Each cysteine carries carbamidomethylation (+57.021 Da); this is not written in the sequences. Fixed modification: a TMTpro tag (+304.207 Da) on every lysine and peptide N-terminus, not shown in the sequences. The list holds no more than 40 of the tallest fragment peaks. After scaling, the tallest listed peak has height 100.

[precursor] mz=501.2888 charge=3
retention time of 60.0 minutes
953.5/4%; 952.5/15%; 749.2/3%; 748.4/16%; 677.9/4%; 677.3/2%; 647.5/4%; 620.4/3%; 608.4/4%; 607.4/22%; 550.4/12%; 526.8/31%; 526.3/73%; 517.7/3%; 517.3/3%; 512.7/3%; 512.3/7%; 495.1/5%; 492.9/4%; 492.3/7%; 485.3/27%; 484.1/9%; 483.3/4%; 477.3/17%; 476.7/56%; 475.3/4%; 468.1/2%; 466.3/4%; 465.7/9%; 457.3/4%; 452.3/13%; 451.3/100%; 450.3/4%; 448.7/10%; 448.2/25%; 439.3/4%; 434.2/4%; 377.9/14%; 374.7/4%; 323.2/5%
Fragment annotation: y1 (451.3); y2 (550.4); y3 (607.4); y4(2+) (377.9); b3 (620.4); b4 (748.4); b4(2+) (374.7); b5(2+) (448.2); b6 (952.5); b6(2+) (476.7); b7(2+) (526.3); b5-H2O(2+) (439.3); b7-H2O(2+) (517.3); y1+i (452.3); y3+i (608.4); b4+i (749.2); b6+i (953.5)
Rank 1: EADQFGVK (confidence 0.99)
Formula: C55[13C]14H110N12[15N]4O20 | Calculated monoisotopic mass: 1500.8433 Da | Precursor error: +0.8 ppm | Intensity explained: 68% | Source protein: Dihydrolipoyl dehydrogenase (KY5_2165, A0A291Q6R6) | Residues: 69-76 | Taxon: Streptomyces formicae | Order taken from the database: E1-D3

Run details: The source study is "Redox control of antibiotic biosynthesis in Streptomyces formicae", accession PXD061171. Organism(s): Streptomyces formicae. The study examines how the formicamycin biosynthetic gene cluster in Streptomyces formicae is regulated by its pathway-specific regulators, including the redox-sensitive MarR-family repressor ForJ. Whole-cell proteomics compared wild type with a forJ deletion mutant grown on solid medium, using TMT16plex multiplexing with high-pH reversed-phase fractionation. The digestion used trypsin. Instrument: Orbitrap Eclipse; fragmentation: CID. Expect fragment mass errors of up to 0.5 m/z.